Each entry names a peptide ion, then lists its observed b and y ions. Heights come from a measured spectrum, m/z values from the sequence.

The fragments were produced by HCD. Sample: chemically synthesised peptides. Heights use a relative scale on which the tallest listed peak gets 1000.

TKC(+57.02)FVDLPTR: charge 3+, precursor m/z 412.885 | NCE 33
[
• 175.119 → 220 (y1+)
• 187.113 → 180 (y3++)
• 230.150 → 60 (b2+)
• 276.167 → 160 (y2+)
• 373.219 → 1000 (y3+)
• 376.176 → 10 (b6++)
• 390.181 → 80 (b3+)
• 486.303 → 240 (y4+)
• 537.249 → 90 (b4+)
• 601.330 → 230 (y5+)
• 636.317 → 20 (b5+)
• 751.344 → 80 (b6+)
]

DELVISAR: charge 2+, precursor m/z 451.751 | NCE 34
[
• 175.119 → 130 (y1+)
• 245.077 → 1000 (b2+)
• 246.156 → 40 (y2+)
• 333.188 → 210 (y3+)
• 358.161 → 220 (b3+)
• 446.272 → 620 (y4+)
• 457.229 → 20 (b4+)
• 545.341 → 400 (y5+)
• 658.425 → 220 (y6+)
]

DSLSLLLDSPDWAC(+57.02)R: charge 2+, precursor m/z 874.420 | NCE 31
[
• 175.119 → 60 (y1+)
• 203.066 → 90 (b2+)
• 316.150 → 160 (b3+)
• 335.150 → 80 (y2+)
• 403.182 → 190 (b4+)
• 406.187 → 120 (y3+)
• 516.266 → 160 (b5+)
• 592.266 → 440 (y4+)
• 629.350 → 170 (b6+)
• 707.293 → 40 (y5+)
• 742.435 → 30 (b7+)
• 804.346 → 480 (y6+)
• 891.378 → 1000 (y7+)
• 1006.405 → 980 (y8+)
• 1119.489 → 980 (y9+)
• 1232.573 → 640 (y10+)
• 1345.657 → 130 (y11+)
• 1432.689 → 100 (y12+)
]

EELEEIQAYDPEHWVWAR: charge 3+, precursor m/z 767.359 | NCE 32
[
• 175.119 → 190 (y1+)
• 246.156 → 90 (y2+)
• 259.092 → 710 (b2+)
• 372.177 → 510 (b3+)
• 427.725 → 230 (y6++)
• 432.235 → 310 (y3+)
• 531.304 → 280 (y4+)
• 540.772 → 640 (y8++)
• 598.286 → 90 (y9++)
• 630.262 → 70 (b5+)
• 679.817 → 140 (y10++)
• 715.336 → 350 (y11++)
• 717.383 → 410 (y5+)
• 779.365 → 200 (y12++)
• 835.907 → 140 (y13++)
• 854.442 → 310 (y6+)
• 900.429 → 100 (y14++)
• 1021.492 → 90 (y16++)
• 1080.537 → 1000 (y8+)
• 1195.564 → 270 (y9+)
• 1358.628 → 180 (y10+)
• 1429.665 → 210 (y11+)
]

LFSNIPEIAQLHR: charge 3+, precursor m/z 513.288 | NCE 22
[
• 175.119 → 10 (y1+)
• 261.160 → 210 (b2+)
• 312.178 → 20 (y2+)
• 312.682 → 10 (y5++)
• 348.192 → 20 (b3+)
• 369.224 → 20 (y6++)
• 425.262 → 20 (y3+)
• 462.235 → 30 (b4+)
• 482.272 → 390 (y8++)
• 538.814 → 60 (y9++)
• 553.320 → 30 (y4+)
• 575.319 → 30 (b5+)
• 595.836 → 60 (y10++)
• 624.358 → 40 (y5+)
• 639.352 → 1000 (y11++)
• 712.886 → 190 (y12++)
• 737.442 → 20 (y6+)
• 963.537 → 130 (y8+)
]

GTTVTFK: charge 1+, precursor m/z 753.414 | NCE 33
[
• 147.113 → 380 (y1+)
• 159.076 → 50 (b2+)
• 260.124 → 170 (b3+)
• 294.181 → 680 (y2+)
• 359.193 → 130 (b4+)
• 395.229 → 1000 (y3+)
• 460.240 → 240 (b5+)
• 494.297 → 240 (y4+)
• 595.345 → 130 (y5+)
• 607.309 → 30 (b6+)
• 696.393 → 30 (y6+)
]

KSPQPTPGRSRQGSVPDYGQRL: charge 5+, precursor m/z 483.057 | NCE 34
[
• 132.102 → 238 (y1+)
• 157.097 → 25 (b3++)
• 216.134 → 138 (b2+)
• 237.145 → 38 (y4++)
• 288.203 → 100 (y2+)
• 313.187 → 25 (b3+)
• 318.677 → 62 (y5++)
• 320.177 → 25 (b6++)
• 368.703 → 25 (b7++)
• 397.214 → 13 (b8++)
• 416.262 → 250 (y3+)
• 424.717 → 62 (y7++)
• 440.909 → 75 (b12+++)
• 441.246 → 113 (b4+)
• 473.283 → 1000 (y4+)
• 488.927 → 75 (b14+++)
• 521.950 → 337 (b15+++)
• 540.285 → 13 (y14+++)
• 591.643 → 175 (y16+++)
• 592.643 → 337 (b17+++)
• 610.307 → 25 (y11++)
• 625.326 → 75 (y17+++)
• 636.346 → 262 (y5+)
• 657.677 → 125 (y18+++)
• 660.860 → 150 (b12++)
• 700.363 → 75 (y19+++)
• 732.887 → 38 (b14++)
• 751.373 → 75 (y6+)
• 848.426 → 25 (y7+)
]

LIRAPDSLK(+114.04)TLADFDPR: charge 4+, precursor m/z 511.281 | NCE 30
[
• 175.119 → 50 (y1+)
• 227.175 → 20 (b2+)
• 267.637 → 20 (y4++)
• 272.172 → 1000 (y2+)
• 333.700 → 30 (b6++)
• 377.216 → 30 (b7++)
• 383.277 → 30 (b3+)
• 387.199 → 30 (y3+)
• 433.758 → 10 (b8++)
• 454.314 → 40 (b4+)
• 534.267 → 70 (y4+)
• 554.827 → 20 (b9++)
• 588.804 → 20 (y9++)
• 605.351 → 30 (b10++)
• 645.346 → 10 (y10++)
• 649.294 → 130 (y5+)
• 661.893 → 10 (b11++)
• 666.393 → 80 (b6+)
• 697.412 → 20 (b12++)
• 720.331 → 120 (y6+)
• 753.425 → 140 (b7+)
• 754.925 → 30 (b13++)
• 833.415 → 30 (y7+)
• 866.509 → 90 (b8+)
• 934.463 → 40 (y8+)
• 1108.647 → 10 (b9+)
]

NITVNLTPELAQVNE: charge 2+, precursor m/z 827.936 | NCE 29
[
• 228.134 → 530 (b2+)
• 262.103 → 850 (y2+)
• 329.182 → 310 (b3+)
• 361.172 → 170 (y3+)
• 428.250 → 280 (b4+)
• 489.230 → 110 (y4+)
• 655.377 → 440 (b6+)
• 756.425 → 500 (b7+)
• 899.447 → 1000 (y8+)
• 982.520 → 100 (b9+)
• 1000.495 → 150 (y9+)
• 1166.642 → 120 (b11+)
]

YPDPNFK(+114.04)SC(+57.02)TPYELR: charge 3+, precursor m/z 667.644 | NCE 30
[
• 175.119 → 80 (y1+)
• 261.123 → 50 (b2+)
• 288.203 → 130 (y2+)
• 339.184 → 240 (y5++)
• 376.150 → 120 (b3+)
• 389.708 → 40 (y6++)
• 417.246 → 60 (y3+)
• 532.246 → 20 (b8++)
• 580.309 → 120 (y4+)
• 587.246 → 50 (b5+)
• 662.785 → 20 (b10++)
• 677.362 → 1000 (y5+)
• 707.843 → 20 (y10++)
• 734.314 → 140 (b6+)
• 778.409 → 230 (y6+)
• 813.391 → 290 (y12++)
• 870.904 → 30 (y13++)
• 919.431 → 90 (y14++)
• 938.440 → 110 (y7+)
• 976.452 → 40 (b7+)
• 1025.472 → 270 (y8+)
• 1063.484 → 30 (b8+)
• 1267.610 → 20 (y9+)
]